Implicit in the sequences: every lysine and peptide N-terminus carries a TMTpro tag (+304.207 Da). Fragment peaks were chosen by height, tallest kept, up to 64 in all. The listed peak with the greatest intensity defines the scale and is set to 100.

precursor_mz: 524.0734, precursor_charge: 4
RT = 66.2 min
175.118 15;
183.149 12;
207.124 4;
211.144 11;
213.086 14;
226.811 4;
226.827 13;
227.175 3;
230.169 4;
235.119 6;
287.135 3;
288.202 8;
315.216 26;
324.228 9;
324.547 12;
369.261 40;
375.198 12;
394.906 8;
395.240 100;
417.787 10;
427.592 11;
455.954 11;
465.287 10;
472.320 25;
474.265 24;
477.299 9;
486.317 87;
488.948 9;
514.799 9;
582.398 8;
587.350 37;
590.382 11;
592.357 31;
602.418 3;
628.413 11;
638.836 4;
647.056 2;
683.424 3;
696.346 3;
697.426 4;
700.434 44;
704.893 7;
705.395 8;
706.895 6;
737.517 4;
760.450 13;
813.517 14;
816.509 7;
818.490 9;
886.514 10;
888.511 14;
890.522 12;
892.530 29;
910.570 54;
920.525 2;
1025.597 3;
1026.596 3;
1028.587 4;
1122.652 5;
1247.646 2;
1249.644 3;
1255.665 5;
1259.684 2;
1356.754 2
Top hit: KPHPDPLLLVAER (0.99)
Modifications: only the fixed ones; Precursor mass error: -0.4 ppm; Explained intensity: 65%; Bond coverage: 11 of 12; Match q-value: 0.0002; Order taken from the database: A11-E12
Fragment ions: y1+ 175.118; internal PL-CO 183.149; internal PH-CO 207.124; internal PL 211.144; internal PD 213.086; internal LL 227.175; internal PH 235.119; y2-NH3+ 287.135; internal PLL 324.228; b3+++ 324.547; b1++ 369.261; y3+ 375.198; b5+++ 395.240; b2++ 417.787; b6+++ 427.592; b7+++ 465.287; y4+ 474.265; b3++ 486.317; y5+ 587.350; b5++ 592.357; b7++ 697.426; y6+ 700.434; b1+ 737.517; y7+ 813.517; y8+ 910.570; y9+ 1025.597; y9+ iso1 1026.596; y10+ 1122.652; y12+ 1356.754

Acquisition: The protein sample was treated with trypsin for digestion. The mass spectrometer used for acquisition was Orbitrap Fusion Lumos.